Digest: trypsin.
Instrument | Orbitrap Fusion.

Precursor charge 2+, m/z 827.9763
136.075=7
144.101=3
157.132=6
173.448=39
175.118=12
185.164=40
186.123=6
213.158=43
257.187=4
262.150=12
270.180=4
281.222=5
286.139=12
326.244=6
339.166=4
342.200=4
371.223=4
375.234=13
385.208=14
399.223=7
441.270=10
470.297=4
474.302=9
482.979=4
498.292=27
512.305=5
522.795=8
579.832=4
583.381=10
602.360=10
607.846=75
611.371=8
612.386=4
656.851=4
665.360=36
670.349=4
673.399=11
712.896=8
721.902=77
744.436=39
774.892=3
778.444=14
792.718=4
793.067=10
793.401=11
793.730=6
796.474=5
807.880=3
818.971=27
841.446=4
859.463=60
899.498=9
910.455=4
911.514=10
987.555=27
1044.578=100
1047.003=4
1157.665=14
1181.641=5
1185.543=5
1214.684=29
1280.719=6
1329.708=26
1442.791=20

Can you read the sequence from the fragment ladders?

The precursor is at m/z 827.9763, its charge is 2+, and its neutral mass is 1653.938 Da.

y ladder, read from the C-terminal end, beginning with water plus a proton (19.018):
y1 175.118: +156.100 = R
y2 262.150: +87.032 = S
y3 375.234: +113.084 = L/I
y4 474.302: +99.068 = V
y5 602.360: +128.058 = Q
y6 673.399: +71.039 = A
y7 744.436: +71.037 = A
y8 859.463: +115.027 = D
y9 987.555: +128.092 = K
y10 1044.578: +57.023 = G
y11 1157.665: +113.087 = L/I
y12 1214.684: +57.019 = G
y13 1329.708: +115.024 = a mass that would fit D
y14 1442.791: +113.083 = L/I
Subtracting the last y ion from MH+: 212.15 = a gap that may be L/I + V (this step gives no order)

b series | from N-terminus | start H+ (1.007):
b2 213.158: +212.151 = a gap that may be L/I + V (this step gives no order)
b3 326.244: +113.086 = L/I
b4 441.270: +115.026 = a mass that would fit D
b5 498.292: +57.022 = G
b6 611.371: +113.079 = L/I
b? 911.514: +300.143 = unidentified residues
b? 1181.641: +270.127 = a gap that may be N + R (this step gives no order)
b? 1280.719: +99.078 = V
Remainder from the last b ion to MH+ minus water: 356.22 = unidentified residues

Putting the steps together: <212.151>L<115.026>GLGKDAAQVLSR. This is not a full sequence. L is written for L/I.

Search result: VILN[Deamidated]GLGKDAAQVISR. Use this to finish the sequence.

VI weighs 212.152, for the gap of 212.151.
N[Deamidated] weighs 115.027, for the gap of 115.026.
Calculated mass 1653.941 Da; observed 1653.938 Da.

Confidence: very strong, 99%
Identified fragments:
y1: 175.118
y2: 262.150
y3: 375.234
y4: 474.302
y5: 602.360
y6: 673.399
y7: 744.436
y8: 859.463
y9: 987.555
y10: 1044.578
y10^2: 522.795
y11: 1157.665
y12: 1214.684
y12^2: 607.846
y13: 1329.708
y13^2: 665.360
y14: 1442.791
y14^2: 721.902
y15^2: 778.444
b2: 213.158
b3: 326.244
b4: 441.270
b5: 498.292
b6: 611.371
b9: 911.514
b12: 1181.641
b13: 1280.719
y8-H2O: 841.446
y13-NH3^2: 656.851
y14-H2O^2: 712.896
a2: 185.164
a5: 470.297
a6: 583.381
precursor-H2O^2: 818.971
internal GK: 186.123
internal LN[Deamidated]G: 286.139
internal ILN[Deamidated]: 342.200
internal ILN[Deamidated]G: 399.223